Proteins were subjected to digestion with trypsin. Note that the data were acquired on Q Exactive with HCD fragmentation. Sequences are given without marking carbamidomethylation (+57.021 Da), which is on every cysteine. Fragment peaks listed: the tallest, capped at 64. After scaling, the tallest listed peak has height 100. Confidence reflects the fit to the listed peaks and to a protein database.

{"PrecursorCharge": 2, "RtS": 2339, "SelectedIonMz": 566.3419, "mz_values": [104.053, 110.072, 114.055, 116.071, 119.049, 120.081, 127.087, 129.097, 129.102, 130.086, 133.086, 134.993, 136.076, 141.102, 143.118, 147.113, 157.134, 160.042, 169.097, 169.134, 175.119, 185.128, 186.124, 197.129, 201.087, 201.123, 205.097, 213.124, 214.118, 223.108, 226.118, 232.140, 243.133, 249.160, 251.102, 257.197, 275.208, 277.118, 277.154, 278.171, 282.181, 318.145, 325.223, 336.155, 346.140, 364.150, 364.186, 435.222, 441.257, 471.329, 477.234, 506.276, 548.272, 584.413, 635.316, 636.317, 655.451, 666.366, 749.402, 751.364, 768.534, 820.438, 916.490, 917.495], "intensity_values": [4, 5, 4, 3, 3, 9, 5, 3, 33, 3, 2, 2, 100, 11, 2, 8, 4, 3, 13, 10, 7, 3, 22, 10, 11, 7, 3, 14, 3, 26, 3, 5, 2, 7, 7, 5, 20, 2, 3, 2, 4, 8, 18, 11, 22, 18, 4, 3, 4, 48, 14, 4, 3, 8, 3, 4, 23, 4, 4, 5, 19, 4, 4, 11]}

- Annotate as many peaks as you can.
  147.113 [y1] | 275.208 [y2] | 471.329 [y4] | 584.413 [y5] | 655.451 [y6] | 768.534 [y7] | 114.055 [b1] | 201.087 [b2] | 364.150 [b3] | 477.234 [b4] | 548.272 [b5] | 129.102 [y1-H2O] | 130.086 [y1-NH3] | 257.197 [y2-H2O] | 346.140 [b3-H2O] | 336.155 [a3] | 157.134 [LA-CO internal] | 169.134 [PV-CO internal] | 185.128 [LA internal] | 197.129 [PV internal] | 223.108 [SY-CO internal] | 249.160 [YL-CO internal] | 251.102 [SY internal] | 277.154 [YL internal] | 282.181 [AIP internal] | 325.223 [PVK internal] | 364.186 [SYL internal] | 435.222 [SYLA internal] | 136.076 [immonium Y]

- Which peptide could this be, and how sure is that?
  [+42.0106]-ASYLAIPVKK - firm, 99%

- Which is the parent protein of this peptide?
  BRO1 domain-containing protein (BOX15_Mlig010709g2, A0A267E6Q0), residues 54 to 63; the same sequence is also encoded elsewhere (other genes: 2).